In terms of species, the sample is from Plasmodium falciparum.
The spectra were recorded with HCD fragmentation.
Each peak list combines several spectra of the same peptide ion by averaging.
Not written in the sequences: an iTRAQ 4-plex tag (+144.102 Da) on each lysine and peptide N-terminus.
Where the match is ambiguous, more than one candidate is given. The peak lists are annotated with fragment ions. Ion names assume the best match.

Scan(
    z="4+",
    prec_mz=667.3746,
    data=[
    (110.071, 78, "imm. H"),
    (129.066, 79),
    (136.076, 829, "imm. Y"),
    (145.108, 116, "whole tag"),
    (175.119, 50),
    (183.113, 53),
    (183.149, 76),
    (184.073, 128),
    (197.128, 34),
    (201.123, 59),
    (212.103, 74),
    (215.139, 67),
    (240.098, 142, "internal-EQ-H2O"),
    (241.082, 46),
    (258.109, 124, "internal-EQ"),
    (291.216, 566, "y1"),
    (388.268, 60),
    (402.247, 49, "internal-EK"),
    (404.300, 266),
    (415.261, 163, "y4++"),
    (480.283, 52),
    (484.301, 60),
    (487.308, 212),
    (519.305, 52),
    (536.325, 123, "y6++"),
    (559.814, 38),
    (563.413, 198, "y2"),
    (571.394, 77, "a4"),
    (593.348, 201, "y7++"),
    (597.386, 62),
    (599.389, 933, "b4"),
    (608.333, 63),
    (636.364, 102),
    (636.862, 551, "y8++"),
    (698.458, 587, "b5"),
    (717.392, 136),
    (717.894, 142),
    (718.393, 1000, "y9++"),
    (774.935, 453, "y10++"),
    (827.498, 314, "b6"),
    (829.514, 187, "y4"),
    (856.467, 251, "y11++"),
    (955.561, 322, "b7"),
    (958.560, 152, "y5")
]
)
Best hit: LLDLVEQYIYSNIEHEKK (prob. 99%)
Modifications: only the fixed ones
Chemical formula: C114[13C]9H196N27[15N]3O35
Monoisotopic mass: 2665.4692 Da
Share of listed intensity explained: 80%
Bond coverage: 13 of 17